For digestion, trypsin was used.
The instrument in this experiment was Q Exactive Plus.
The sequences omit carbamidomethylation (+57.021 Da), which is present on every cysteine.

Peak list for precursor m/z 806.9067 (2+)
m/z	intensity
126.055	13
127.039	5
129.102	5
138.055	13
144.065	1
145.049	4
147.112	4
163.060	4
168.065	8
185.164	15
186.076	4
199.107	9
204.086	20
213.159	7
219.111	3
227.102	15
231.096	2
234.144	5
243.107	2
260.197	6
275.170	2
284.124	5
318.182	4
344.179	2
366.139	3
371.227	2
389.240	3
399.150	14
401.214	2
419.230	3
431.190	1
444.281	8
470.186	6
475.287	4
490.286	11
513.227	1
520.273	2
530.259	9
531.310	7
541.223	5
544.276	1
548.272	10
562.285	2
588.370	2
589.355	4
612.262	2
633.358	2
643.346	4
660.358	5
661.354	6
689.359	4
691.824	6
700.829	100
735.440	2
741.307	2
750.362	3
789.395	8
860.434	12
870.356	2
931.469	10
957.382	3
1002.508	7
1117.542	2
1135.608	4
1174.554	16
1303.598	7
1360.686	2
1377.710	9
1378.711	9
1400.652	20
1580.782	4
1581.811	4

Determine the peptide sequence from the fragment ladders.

Precursor m/z 806.9067 at 2+ works out to 1611.799 Da neutral mass.

Here is the y series, read from the C-terminus and starting from water plus a proton (19.018):
y1 147.112: +128.094 = K
y2 234.144: +87.032 = S
y4 444.281: +210.137 = possibly L/I + P (order not shown)
y5 531.310: +87.029 = S
y6 660.358: +129.048 = E
y7 789.395: +129.037 = E
y8 860.434: +71.039 = A
y9 931.469: +71.035 = A
y10 1002.508: +71.039 = A
y11 1117.542: +115.034 = D
y12 1174.554: +57.012 = G
y13 1303.598: +129.044 = E
y14 1400.652: +97.054 = P
Going from the last y ion to the whole peptide (MH+): 212.15 = possibly L/I + V (order not shown)

So far the sequence reads (212.15 Da)PEGDAAAEES(210.137 Da)SK, with masses in place of the unread parts.

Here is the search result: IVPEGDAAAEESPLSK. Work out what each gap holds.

212.15: IV, 212.152 by calculation
210.137: PL, 210.137 by calculation
Whole peptide: calculated 1611.799 Da, measured 1611.799.

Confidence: 99%
Fragment assignments:
700.829,y14++
1400.652,y14
1174.554,y12
185.164,a2
227.102,internal PE
399.150,internal PEGD
860.434,y8
931.469,y9
199.107,internal PE-CO
444.281,y4
789.395,y7
1002.508,y10
213.159,b2
531.310,y5
1303.598,y13
691.824,y14-H2O++
470.186,internal PEGDA
660.358,y6
234.144,y2
284.124,internal PEG
129.102,y1-H2O
541.223,internal PEGDAA
147.112,y1
750.362,y15++
1117.542,y11